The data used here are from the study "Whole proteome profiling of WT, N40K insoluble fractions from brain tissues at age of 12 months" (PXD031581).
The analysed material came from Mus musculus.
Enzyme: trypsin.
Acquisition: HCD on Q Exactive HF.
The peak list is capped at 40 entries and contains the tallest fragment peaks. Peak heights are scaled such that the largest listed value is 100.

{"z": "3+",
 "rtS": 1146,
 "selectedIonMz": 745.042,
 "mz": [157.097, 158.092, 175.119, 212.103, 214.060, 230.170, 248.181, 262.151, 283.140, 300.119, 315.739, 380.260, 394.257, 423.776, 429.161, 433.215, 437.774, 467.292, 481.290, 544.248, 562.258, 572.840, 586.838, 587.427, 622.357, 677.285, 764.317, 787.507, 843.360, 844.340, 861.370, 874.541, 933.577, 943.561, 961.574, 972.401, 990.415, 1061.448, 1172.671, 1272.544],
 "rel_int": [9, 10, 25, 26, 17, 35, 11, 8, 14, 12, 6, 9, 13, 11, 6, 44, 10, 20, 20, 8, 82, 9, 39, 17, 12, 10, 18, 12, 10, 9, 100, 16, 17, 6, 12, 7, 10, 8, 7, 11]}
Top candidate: (tmt)-K(tmt)AESSPNAEPSDEGNSR (prob. 99%)
Mods: a TMT 6/10/11-plex tag on the N-terminus and a TMT 6/10/11-plex tag on K1
Intensity explained: 87%
From protein: SPARC-like protein 1 (Sparcl1, P70663)
Position in protein: 396-412
Species: Mus musculus
Measured neutral mass: 2232.104 Da
Order not shown by the fragments: A2-E3, P6-N7, G14-N15
Marked peaks: y1-NH3 158.09 | y1 175.12 | int. PN 212.10 | tag ion 230.17 | y2 262.15 | int. PNA 283.14 | int. PSD 300.12 | b3++ 394.26 | int. EPSD 429.16 | y4 433.22 | b4++ 437.77 | b5++ 481.29 | y5-H2O 544.25 | y5 562.26 | b7++ 586.84 | b1 587.43 | b8++ 622.36 | y6 677.29 | y7 764.32 | b3 787.51 | y8-H2O 843.36 | y8-NH3 844.34 | y8 861.37 | b4 874.54 | a5 933.58 | b5-H2O 943.56 | b5 961.57 | y9-H2O 972.40 | y9 990.42 | y10 1061.45 | b7 1172.67 | y12 1272.54